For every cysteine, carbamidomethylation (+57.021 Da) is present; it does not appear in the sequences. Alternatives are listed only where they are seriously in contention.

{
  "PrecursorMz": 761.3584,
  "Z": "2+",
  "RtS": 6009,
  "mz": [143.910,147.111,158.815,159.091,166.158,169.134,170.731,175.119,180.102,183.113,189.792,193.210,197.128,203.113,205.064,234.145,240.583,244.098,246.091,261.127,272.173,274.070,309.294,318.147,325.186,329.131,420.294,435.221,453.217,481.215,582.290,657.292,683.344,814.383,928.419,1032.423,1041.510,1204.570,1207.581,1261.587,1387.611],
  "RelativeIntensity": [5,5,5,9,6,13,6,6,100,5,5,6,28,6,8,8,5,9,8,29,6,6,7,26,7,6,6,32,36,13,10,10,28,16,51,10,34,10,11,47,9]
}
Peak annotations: y1 = 147.111; b2-CH4SO = 197.128; int. M(+15.99)G = 205.064; y2 = 234.145; int. NM = 246.091; b2 = 261.127; b3 = 318.147; y4 = 435.221; a4 = 453.217; b4 = 481.215; y5 = 582.290; y6 = 683.344; y7 = 814.383; y8 = 928.419; y9 = 1041.510; y10 = 1204.570; y11 = 1261.587
Sequence: LM(+15.99)GYINMTFNSSK, 99%
Modified residues: oxidation on M2; Calculated monoisotopic mass: 1520.7003 Da; Precursor mass error: +1.3 ppm; Share of listed intensity explained: 59%; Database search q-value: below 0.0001; Source protein: Uncharacterized protein (Bd2212, Q6ML11); Protein positions: 724-736; Protein's organism: Bdellovibrio bacteriovorus; Neutral mass: 1520.702 Da; Order not shown by the fragments: L1-M2, N10-S11

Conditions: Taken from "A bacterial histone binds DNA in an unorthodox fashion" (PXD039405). The sample: organism: Bdellovibrio bacteriovorus; material: cells; extract: whole cell extract; method: Q Exactive, HCD, 120 min gradient. Proteolysis: trypsin. Fragmentation method: HCD.